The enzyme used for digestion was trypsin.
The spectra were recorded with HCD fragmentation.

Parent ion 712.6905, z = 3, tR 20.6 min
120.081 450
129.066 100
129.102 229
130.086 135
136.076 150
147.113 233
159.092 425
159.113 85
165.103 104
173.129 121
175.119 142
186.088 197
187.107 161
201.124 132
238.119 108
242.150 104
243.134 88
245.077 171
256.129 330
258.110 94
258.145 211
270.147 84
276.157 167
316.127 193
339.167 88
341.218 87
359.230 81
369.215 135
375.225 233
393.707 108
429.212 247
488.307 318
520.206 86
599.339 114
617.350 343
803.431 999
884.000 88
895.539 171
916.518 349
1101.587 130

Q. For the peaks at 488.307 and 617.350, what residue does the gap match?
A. Measured gap 129.043 versus residue mass 129.043: a match to glutamate (E).

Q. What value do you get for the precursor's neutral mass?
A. 2135.050 Da. Working: subtract the proton mass 1.00728 from the m/z, then multiply by 3.

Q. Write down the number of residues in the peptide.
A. A total of 18 residues.

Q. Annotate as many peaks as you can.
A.
ion	m/z
y1 +K	147.113
y2 +E	276.157
y3 +V	375.225
y4 +L	488.307
y5 +E	617.350
y6 +W	803.431
y7 +I	916.518
y9 +GQ	1101.587
b2 +VS	187.107
y1-H2O	129.102
y1-NH3	130.086
y2-H2O	258.145
y5-H2O	599.339
y6-NH3 2+	393.707
b3-H2O	256.129
b4-H2O	369.215
a2	159.113
SI-CO internal	173.129
GQ internal	186.088
SI internal	201.124
QI internal	242.150
EL internal	243.134
ED internal	245.077
QE internal	258.110
WE internal	316.127
IWE internal	429.212
FQED internal	520.206
immonium F	120.081
immonium W	159.092

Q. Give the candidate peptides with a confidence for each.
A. VSSIFQEDEGQIWELVEK (confidence 0.99)

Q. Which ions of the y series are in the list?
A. y1, y2, y3, y4, y5, y6, y7 and y9.

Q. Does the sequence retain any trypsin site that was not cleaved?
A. No.

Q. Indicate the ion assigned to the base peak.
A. The peak at m/z 803.431 is the ion y6, which here means the last 6 residues (WELVEK), charge 1+.

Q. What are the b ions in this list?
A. b2.